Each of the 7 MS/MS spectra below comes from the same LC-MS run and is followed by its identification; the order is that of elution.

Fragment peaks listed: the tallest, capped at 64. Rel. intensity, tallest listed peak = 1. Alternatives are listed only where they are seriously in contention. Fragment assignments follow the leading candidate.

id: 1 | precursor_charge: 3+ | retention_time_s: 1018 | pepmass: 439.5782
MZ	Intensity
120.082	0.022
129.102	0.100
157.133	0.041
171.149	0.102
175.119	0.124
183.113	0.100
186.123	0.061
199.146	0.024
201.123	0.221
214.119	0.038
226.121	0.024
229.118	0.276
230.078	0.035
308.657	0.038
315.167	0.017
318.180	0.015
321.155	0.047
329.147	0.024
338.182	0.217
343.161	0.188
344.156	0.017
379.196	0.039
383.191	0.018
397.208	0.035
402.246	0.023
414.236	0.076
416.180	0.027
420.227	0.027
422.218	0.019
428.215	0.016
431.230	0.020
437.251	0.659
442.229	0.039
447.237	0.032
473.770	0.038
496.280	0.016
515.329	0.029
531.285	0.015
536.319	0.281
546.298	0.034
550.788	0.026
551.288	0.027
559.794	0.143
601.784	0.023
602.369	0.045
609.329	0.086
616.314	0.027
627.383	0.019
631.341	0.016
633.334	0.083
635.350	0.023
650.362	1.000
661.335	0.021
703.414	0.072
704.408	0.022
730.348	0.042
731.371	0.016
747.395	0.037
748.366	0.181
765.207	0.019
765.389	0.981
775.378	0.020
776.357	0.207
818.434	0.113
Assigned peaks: 175.119 = y1 +R, 402.246 = y3 +NL, 515.329 = y4 +L, 602.369 = y5 +S, 703.414 = y6 +T, 818.434 = y7 +D, 473.770 = y8++ +K, 531.285 = y9++ +D, 559.794 = y10++ +G, 609.329 = y11++ +V, 199.146 = b2 +VV, 550.788 = y10-H2O++, 551.288 = y10-NH3++, 171.149 = a2
Top hit: VVGDKDTSLNLR, probable
Precursor mass error: +2.4 ppm | Intensity explained: 14% | Order not fixed by the main ion series: N10-L11
Probable co-eluting peptide: LDNVVYR, 2+, precursor 439.74. Ions: 229.118 = b2, 338.182 = y2, 343.161 = b3, 437.251 = y3, 442.229 = b4, 536.319 = y4, 650.362 = y5, 765.389 = y6

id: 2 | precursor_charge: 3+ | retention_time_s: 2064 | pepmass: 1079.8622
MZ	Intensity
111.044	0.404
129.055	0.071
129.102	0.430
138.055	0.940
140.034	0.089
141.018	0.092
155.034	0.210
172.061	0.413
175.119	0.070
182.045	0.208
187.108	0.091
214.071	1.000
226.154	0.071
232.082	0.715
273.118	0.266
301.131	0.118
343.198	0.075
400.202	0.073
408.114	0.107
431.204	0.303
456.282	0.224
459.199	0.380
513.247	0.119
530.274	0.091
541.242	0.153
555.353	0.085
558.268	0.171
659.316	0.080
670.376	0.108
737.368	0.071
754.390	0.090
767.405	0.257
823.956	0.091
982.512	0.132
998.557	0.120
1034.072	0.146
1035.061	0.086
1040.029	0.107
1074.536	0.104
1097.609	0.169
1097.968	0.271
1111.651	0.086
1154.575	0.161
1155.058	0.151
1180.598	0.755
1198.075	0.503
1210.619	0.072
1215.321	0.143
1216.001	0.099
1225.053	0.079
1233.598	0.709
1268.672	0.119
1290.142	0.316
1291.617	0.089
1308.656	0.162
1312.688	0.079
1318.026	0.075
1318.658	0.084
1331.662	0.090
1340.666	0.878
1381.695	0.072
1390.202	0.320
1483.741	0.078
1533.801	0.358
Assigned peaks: 175.119 = y1 +R, 1180.598 = y11, 1308.656 = y12 +Q, 1533.801 = y14 +PK, 767.405 = y14++, 823.956 = y15++ +L, 982.512 = y18++ +TSE, 1040.029 = y19++ +D, 1154.575 = y21++ +ND, 1198.075 = y22++ +S, 1233.598 = y23++ +A, 1290.142 = y24++ +L, 1340.666 = y25++ +T, 1390.202 = y26++ +V, 273.118 = b3 +SAN, 459.199 = b4 +W, 558.268 = b5 +V, 659.316 = b6 +T, 1291.617 = y12-NH3, 1331.662 = y25-H2O++, 1381.695 = y26-NH3++, 541.242 = b5-NH3, 754.390 = b7-H2O, 431.204 = a4, 530.274 = a5, 226.154 = int PK, 301.131 = int NW, 400.202 = int NWV
Top hit: SANWVTLASNDDTSELPKQPSGSSYNSLLR, probable
Precursor mass error: +1.9 ppm | Intensity explained: 48% | Order not fixed by the main ion series: S1-N3, N10-D11, T13-E15, P17-K18, P20-L29

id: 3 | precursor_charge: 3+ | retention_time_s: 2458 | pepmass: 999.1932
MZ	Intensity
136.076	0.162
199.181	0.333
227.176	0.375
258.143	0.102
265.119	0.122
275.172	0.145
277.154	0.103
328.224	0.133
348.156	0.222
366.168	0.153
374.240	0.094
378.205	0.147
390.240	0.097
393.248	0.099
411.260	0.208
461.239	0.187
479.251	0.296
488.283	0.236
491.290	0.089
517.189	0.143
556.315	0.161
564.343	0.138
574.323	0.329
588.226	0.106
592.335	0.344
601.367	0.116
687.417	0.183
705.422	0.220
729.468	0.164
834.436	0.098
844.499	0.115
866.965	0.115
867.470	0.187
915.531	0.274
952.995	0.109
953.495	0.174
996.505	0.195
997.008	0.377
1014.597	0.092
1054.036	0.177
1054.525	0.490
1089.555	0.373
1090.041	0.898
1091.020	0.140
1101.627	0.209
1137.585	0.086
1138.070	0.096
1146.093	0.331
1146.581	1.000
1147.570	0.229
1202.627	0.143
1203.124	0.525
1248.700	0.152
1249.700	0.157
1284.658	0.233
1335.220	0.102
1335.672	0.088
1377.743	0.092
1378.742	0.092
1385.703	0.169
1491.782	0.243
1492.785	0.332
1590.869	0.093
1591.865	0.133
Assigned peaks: 275.172 = y2 +QK, 374.240 = y3 +V, 488.283 = y4 +N, 601.367 = y5 +I, 729.468 = y6 +K, 844.499 = y7 +D, 915.531 = y8 +A, 1014.597 = y9 +V, 1101.627 = y10 +S, 1248.700 = y11 +F, 1377.743 = y12 +E, 1491.782 = y13 +N, 1590.869 = y14 +V, 866.965 = y16++ +AA, 952.995 = y18++ +GD, 996.505 = y19++ +S, 1054.036 = y20++ +D, 1089.555 = y21++ +A, 1146.093 = y22++ +L, 1202.627 = y23++ +I, 227.176 = b2 +IL, 328.224 = b3 +T, 592.335 = b5 +TY, 705.422 = b6 +I, 258.143 = y2-NH3, 1137.585 = y22-NH3++, 411.260 = b4-H2O, 574.323 = b5-H2O, 687.417 = b6-H2O, 199.181 = a2, 564.343 = a5, 265.119 = int TY, 277.154 = int YI, 348.156 = int TTY-H2O, 366.168 = int TTY, 378.205 = int TYI, 390.240 = int YIL, 479.251 = int LTTY, 491.290 = int TYIL, 136.076 = immonium Y, 867.470 = y16++ isotope, 953.495 = y18++ isotope, 997.008 = y19++ isotope, 1249.700 = y11 isotope, 1378.742 = y12 isotope, 1492.785 = y13 isotope, 1591.865 = y14 isotope
Top hit: ILTTYILADSGDAAVNEFSVADKINVQK, secure
Precursor mass error: +0.9 ppm | Intensity explained: 65% | Order not fixed by the main ion series: T4-Y5, G11-D12, Q27-K28

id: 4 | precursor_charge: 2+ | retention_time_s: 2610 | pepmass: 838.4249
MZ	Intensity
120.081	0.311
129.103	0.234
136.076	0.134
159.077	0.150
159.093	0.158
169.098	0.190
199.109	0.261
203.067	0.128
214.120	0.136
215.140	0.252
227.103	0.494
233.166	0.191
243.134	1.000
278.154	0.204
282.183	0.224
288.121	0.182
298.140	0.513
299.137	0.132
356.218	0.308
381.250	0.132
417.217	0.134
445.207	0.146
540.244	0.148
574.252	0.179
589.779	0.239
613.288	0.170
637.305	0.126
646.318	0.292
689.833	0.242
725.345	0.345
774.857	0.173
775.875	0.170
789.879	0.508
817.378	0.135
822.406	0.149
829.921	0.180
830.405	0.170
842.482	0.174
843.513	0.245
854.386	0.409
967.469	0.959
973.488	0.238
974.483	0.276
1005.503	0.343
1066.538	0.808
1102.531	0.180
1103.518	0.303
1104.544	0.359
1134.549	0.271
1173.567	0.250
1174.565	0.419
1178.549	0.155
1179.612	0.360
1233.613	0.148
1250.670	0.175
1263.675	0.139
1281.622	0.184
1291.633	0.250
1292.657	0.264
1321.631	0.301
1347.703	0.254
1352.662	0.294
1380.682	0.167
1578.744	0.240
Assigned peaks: 278.154 = y2 +MK, 973.488 = y8, 1102.531 = y9 +E, 1173.567 = y10 +A, 243.134 = b2 +LE, 356.218 = b3 +L, 129.103 = y1-H2O, 1380.682 = b12-H2O, 215.140 = a2, 829.921 = precursor-NH3++, 120.081 = immonium F, 136.076 = immonium Y, 974.483 = y8 isotope
Top hit: LELFAEGQSYFIMK, probable
Precursor mass error: +1.5 ppm | Intensity explained: 22% | Order not fixed by the main ion series: L1-E2, G7-I12, M13-K14

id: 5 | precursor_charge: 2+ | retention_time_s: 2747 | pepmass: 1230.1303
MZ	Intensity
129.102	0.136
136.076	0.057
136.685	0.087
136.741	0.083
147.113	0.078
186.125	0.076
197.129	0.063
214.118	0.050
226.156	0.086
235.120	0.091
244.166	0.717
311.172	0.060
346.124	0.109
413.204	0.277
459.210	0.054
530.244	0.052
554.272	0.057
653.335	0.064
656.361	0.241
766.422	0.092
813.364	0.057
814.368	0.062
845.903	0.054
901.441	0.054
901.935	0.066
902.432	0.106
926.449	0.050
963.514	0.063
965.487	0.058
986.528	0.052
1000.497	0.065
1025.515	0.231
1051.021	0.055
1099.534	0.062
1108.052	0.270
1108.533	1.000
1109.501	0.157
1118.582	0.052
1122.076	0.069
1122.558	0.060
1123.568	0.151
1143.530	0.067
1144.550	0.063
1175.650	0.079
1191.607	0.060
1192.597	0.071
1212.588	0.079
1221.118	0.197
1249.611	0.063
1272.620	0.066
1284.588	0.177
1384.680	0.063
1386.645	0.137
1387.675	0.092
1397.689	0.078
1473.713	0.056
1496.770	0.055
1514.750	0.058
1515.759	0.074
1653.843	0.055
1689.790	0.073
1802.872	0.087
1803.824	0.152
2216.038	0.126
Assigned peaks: 147.113 = y1 +K, 1284.588 = y10, 1397.689 = y11 +L, 1496.770 = y12 +V, 1025.515 = y17++, 1123.568 = y19++ +PV, 214.118 = b2 +NV, 311.172 = b3 +P, 963.514 = b9, 1175.650 = b11 +VL, 129.102 = y1-H2O, 186.125 = a2, 1221.118 = precursor-H2O++, 136.076 = immonium Y
Top hit: NVPVPHYGVVLPWETFENFSK, probable
Precursor mass error: +5.7 ppm | Intensity explained: 20% | Order not fixed by the main ion series: N1-V2, P5-V9, P12-S20
Probable co-eluting peptide: TDELAAETIKHMMSELPSLDPK, 2+, precursor 1228.61. Ions: 244.166 = y2, 346.124 = b3, 459.210 = b4, 530.244 = b5, 656.361 = y6

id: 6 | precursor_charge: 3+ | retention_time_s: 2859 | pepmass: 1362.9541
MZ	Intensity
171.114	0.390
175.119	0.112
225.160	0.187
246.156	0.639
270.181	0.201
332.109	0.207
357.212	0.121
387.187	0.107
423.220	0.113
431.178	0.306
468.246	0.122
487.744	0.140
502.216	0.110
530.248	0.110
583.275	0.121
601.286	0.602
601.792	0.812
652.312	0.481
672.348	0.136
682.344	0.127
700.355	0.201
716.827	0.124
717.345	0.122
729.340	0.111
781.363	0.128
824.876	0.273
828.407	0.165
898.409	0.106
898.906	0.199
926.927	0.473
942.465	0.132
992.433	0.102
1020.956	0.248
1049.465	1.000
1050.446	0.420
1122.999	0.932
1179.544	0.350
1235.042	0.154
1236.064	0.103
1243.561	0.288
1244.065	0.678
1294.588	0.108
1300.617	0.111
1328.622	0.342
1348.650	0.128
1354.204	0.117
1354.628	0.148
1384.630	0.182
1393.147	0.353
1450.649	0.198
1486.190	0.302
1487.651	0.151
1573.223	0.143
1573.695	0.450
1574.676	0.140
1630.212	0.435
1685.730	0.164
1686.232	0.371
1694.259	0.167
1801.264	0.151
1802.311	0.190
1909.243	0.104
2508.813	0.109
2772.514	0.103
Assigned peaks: 175.119 = y1 +R, 246.156 = y2 +A, 423.220 = y7++, 487.744 = y8++ +E, 601.792 = y10++ +PM, 652.312 = y11++ +T, 716.827 = y12++ +E, 781.363 = y13++ +E, 824.876 = y14++ +S, 898.409 = y15++ +F, 926.927 = y16++ +G, 992.433 = y17++ +M, 1020.956 = y18++ +G, 1049.465 = y19++ +G, 1122.999 = y20++ +F, 1179.544 = y21++ +I, 1243.561 = y22++ +Q, 1328.622 = y24++ +GI, 1393.147 = y25++ +E, 1450.649 = y26++ +D, 1486.190 = y27++ +A, 1573.223 = y28++ +C[+71.0371], 1630.212 = y29++ +N, 1694.259 = y30++ +Q, 1801.264 = y32++ +DV, 171.114 = b2 +VA, 270.181 = b3 +V, 357.212 = b4 +S, 601.286 = b6 +ED, 700.355 = b7 +V, 828.407 = b8 +Q, 942.465 = b9 +N, 1235.042 = y22-NH3++, 1384.630 = y25-NH3++, 1685.730 = y30-NH3++, 468.246 = b5-H2O, 583.275 = b6-H2O, 682.344 = b7-H2O, 332.109 = int SED, 387.187 = int AVSE, 431.178 = int VSED, 898.906 = y15++ isotope, 1244.065 = y22++ isotope, 1686.232 = y30-NH3++ isotope
Top hit: VAVSEDVQNC[+71.0371]ADEGIQIFGGMGFSEETPMEAAWRDAR, probable

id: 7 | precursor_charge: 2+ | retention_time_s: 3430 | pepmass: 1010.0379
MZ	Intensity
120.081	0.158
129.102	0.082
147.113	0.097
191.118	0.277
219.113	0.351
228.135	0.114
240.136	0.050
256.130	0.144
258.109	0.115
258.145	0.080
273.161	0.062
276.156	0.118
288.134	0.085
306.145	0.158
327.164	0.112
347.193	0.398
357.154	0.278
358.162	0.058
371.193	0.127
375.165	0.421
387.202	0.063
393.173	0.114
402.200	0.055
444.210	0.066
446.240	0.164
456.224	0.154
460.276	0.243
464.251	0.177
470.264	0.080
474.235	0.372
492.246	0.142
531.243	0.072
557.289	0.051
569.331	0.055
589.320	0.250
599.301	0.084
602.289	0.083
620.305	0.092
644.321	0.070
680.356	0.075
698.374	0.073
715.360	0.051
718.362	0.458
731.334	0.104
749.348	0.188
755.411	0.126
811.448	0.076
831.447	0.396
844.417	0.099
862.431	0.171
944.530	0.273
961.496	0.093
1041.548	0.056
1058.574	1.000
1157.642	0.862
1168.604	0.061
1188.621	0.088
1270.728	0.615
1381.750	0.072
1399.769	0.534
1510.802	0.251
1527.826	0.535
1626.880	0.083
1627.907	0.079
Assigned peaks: 147.113 = y1 +K, 276.156 = y2 +E, 347.193 = y3 +A, 460.276 = y4 +I, 589.320 = y5 +E, 718.362 = y6 +E, 831.447 = y7 +I, 944.530 = y8 +L, 1058.574 = y9 +N, 1157.642 = y10 +V, 1270.728 = y11 +L, 1399.769 = y12 +E, 1527.826 = y13 +Q, 219.113 = b2 +AF, 306.145 = b3 +S, 393.173 = b4 +S, 492.246 = b5 +V, 620.305 = b6 +Q, 749.348 = b7 +E, 862.431 = b8 +L, 961.496 = b9 +V, 1188.621 = b11 +NL, 129.102 = y1-H2O, 258.145 = y2-H2O, 1041.548 = y9-NH3, 1381.750 = y12-H2O, 1510.802 = y13-NH3, 755.411 = y13-H2O++, 288.134 = b3-H2O, 375.165 = b4-H2O, 474.235 = b5-H2O, 602.289 = b6-H2O, 731.334 = b7-H2O, 844.417 = b8-H2O, 191.118 = a2, 464.251 = a5, 228.135 = int VQ, 258.109 = int QE, 371.193 = int QEL, 402.200 = int SSVQ, 444.210 = int SVQE, 470.264 = int VQEL, 120.081 = immonium F
Top hit: AFSSVQELVNLIEEIAEK, secure
Precursor mass error: +2.0 ppm | Intensity explained: 84% | Order not fixed by the main ion series: A1-F2

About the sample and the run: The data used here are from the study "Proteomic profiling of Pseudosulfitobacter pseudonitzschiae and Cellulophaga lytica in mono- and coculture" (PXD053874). The study's record names Cellulophaga lytica and Pseudosulfitobacter pseudonitzschiae. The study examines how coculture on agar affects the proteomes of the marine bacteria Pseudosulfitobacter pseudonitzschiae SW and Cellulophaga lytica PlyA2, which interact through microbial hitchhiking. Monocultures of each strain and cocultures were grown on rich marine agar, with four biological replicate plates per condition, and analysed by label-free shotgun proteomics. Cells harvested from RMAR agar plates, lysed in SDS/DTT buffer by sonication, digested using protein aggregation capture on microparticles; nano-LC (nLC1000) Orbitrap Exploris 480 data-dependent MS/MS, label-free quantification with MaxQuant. Experimental condition: material: cells from agar colonies; medium: RMAR agar (1.2% agar). Digested with trypsin. Instrument used: Orbitrap Exploris 480. Fragmentation used: HCD.